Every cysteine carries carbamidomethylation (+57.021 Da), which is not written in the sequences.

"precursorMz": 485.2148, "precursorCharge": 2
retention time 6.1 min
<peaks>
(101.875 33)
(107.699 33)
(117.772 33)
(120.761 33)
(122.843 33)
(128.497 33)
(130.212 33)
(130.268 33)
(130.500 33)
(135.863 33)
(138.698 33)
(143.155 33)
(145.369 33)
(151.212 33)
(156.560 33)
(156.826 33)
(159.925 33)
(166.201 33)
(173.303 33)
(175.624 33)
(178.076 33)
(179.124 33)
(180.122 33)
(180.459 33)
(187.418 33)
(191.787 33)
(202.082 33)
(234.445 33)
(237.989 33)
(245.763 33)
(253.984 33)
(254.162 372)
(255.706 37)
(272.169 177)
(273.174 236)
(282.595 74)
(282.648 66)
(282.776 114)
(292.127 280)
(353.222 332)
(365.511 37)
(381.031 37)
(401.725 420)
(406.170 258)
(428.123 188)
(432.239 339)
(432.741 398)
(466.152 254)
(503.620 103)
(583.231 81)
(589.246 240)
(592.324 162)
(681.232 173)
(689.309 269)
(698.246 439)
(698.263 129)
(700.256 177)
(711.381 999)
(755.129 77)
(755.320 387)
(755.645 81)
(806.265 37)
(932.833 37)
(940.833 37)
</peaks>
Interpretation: HEANMDPR
Confidence: 0.80
Precursor neutral mass: 968.415 Da
Labelled peaks:
| m/z | ion |
|---|---|
| 254.162 | y(2)-H2O |
| 272.169 | y(2) |
| 681.232 | b(6)-NH3 |
| 698.263 | b(6) |
| 583.231 | b(5) |

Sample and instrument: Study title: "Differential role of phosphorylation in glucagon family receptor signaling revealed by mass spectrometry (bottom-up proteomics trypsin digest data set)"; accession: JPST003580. The sample derives from Homo sapiens. Digestion protease: trypsin.